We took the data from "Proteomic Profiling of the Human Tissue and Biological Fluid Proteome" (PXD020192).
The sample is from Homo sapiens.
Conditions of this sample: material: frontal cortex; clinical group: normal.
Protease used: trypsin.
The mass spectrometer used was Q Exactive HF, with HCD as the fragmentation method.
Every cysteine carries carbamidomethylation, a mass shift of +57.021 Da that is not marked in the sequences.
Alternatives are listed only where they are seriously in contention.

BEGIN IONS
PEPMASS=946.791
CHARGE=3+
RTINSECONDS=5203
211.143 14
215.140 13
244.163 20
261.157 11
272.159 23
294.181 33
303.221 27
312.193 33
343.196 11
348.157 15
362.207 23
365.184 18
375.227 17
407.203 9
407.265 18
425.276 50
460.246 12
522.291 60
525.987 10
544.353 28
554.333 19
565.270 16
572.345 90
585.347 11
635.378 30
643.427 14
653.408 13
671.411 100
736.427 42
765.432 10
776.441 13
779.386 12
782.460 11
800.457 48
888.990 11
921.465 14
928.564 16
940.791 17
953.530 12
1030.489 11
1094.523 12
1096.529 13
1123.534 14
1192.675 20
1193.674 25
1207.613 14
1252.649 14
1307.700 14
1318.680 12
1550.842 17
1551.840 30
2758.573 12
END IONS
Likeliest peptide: VDTVNHLADELINSGHSDAATIAEW(+31.99)K
Confidence in the match: 0.40
Fragment ions: y2 at 365.184 | parent-18^3 at 940.791 | y4 at 565.270 | y2-17 at 348.157 | b11 at 1207.613 | y8 at 921.465 | y10 at 1123.534 | y6 at 779.386 | b10 at 1094.523 | b20^2 at 1030.489